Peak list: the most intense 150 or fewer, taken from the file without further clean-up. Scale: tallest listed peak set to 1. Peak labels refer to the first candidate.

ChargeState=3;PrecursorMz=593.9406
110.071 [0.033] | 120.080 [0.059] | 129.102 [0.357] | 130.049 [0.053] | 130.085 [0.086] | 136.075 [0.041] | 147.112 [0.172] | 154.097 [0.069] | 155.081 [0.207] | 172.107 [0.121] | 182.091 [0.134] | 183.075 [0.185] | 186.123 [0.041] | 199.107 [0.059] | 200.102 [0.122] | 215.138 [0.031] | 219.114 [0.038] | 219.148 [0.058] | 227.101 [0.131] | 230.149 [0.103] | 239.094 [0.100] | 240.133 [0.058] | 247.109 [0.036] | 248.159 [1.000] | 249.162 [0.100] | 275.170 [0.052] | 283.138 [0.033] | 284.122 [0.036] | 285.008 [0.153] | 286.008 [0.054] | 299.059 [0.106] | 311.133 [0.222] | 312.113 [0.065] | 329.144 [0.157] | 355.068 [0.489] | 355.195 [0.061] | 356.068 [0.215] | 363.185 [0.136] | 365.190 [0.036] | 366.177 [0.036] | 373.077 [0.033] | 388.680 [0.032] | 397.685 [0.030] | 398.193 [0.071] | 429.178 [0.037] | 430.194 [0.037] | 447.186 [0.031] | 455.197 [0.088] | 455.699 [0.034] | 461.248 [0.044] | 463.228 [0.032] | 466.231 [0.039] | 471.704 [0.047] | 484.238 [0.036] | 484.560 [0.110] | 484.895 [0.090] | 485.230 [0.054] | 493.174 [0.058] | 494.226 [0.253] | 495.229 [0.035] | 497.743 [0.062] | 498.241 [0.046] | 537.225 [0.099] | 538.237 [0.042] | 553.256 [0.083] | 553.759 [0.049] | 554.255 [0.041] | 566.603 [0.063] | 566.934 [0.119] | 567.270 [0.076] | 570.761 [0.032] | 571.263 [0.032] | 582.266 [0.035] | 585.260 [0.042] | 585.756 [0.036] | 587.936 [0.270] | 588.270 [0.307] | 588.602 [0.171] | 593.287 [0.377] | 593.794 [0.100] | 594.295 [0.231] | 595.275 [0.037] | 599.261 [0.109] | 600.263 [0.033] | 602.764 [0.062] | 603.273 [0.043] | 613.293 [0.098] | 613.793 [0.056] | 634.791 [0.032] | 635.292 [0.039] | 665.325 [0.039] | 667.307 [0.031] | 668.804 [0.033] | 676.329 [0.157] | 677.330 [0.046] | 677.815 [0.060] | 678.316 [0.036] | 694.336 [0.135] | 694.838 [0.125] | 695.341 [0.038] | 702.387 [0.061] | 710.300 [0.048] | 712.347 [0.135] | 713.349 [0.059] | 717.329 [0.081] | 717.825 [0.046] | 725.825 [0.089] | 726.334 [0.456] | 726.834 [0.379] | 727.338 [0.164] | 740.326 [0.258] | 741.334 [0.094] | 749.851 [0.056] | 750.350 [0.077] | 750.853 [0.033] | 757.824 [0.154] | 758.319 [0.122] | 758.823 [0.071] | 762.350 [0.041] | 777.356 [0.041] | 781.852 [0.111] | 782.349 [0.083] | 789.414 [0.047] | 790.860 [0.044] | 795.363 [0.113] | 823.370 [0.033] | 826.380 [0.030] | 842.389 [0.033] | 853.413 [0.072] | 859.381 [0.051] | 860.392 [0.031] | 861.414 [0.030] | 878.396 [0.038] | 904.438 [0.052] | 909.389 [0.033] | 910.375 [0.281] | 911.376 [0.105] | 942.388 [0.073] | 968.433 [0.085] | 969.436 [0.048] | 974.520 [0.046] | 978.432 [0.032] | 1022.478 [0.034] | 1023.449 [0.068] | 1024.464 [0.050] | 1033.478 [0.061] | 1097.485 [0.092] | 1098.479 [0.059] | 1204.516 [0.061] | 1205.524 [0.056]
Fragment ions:
147.112  y(1) +K
248.159  y(2) +T
363.185  y(3) +D
494.226  y(4) +M
740.326  y(6) +M[+15.9949]V
853.413  y(7) +I
968.433  y(8) +D
1097.485  y(9) +E
613.293  y(10)^2 +K
677.815  y(11)^2 +E
726.334  y(12)^2 +P
484.560  y(12)^3
790.860  y(13)^2 +E
826.380  y(14)^2 +A
200.102  b(2) +QA
329.144  b(3) +E
129.102  y(1)-H2O
130.085  y(1)-NH3
230.149  y(2)-H2O
676.329  y(6)-CH4SO
789.414  y(7)-CH4SO
904.438  y(8)-CH4SO
1033.478  y(9)-CH4SO
668.804  y(11)-H2O^2
694.336  y(12)-CH4SO^2
717.329  y(12)-H2O^2
781.852  y(13)-H2O^2
182.091  b(2)-H2O
183.075  b(2)-NH3
311.133  b(3)-H2O
312.113  b(3)-NH3
537.225  b(5)-H2O
665.325  b(6)-H2O
397.685  b(7)-H2O^2
909.389  b(8)-H2O
910.375  b(8)-NH3
455.197  b(8)-H2O^2
1022.478  b(9)-H2O
1023.449  b(9)-NH3
585.260  b(10)-H2O^2
634.791  b(11)-H2O^2
635.292  b(11)-NH3^2
757.824  b(13)-H2O^2
172.107  a(2)
587.936  p-H2O^3
199.107  internal-EP-CO
219.114  internal-M[+15.9949]V-CO
227.101  internal-EP
247.109  internal-M[+15.9949]V
355.195  internal-PEK
447.186  internal-VMDT
484.238  internal-EPEK
493.174  internal-M[+15.9949]VMD
599.261  internal-PEKED
712.347  internal-PEKEDI
249.162  y(2)+i
455.699  b(8)-H2O^2+i
484.895  y(12)^3+i
485.230  y(12)^3+2i
495.229  y(4)+i
588.270  p-H2O^3+i
588.602  p-H2O^3+2i
600.263  internal-PEKED+i
613.793  y(10)^2+i
677.330  y(6)-CH4SO+i
678.316  y(11)^2+i
694.838  y(12)-CH4SO^2+i
695.341  y(12)-CH4SO^2+2i
713.349  internal-PEKEDI+i
717.825  y(12)-H2O^2+i
726.834  y(12)^2+i
727.338  y(12)^2+2i
741.334  y(6)+i
758.319  b(13)-H2O^2+i
758.823  b(13)-H2O^2+2i
782.349  y(13)-H2O^2+i
911.376  b(8)-NH3+i
969.436  y(8)+i
Top hit: QAEPEKEDIM[+15.9949]VMDTK
Reliability: 0.98
Competing matches: none close
Modified residues: oxidation on M10
Molecular formula: C73H122N18O29S2
Calculated mass: 1778.8067 Da
Precursor error: -3.7 ppm
Matched intensity: 65%
Cleavages seen: 13 of 14
Protein match: Inositol 1,4,5-trisphosphate-gated calcium channel ITPR1 (ITPR1, Q14643)
Location: 967-981
Taxon: Homo sapiens
Neutral mass: 1778.800 Da
Order taken from the database: M10-V11

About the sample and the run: Organism: Homo sapiens. The digesting enzyme was trypsin. Dissociation method: HCD.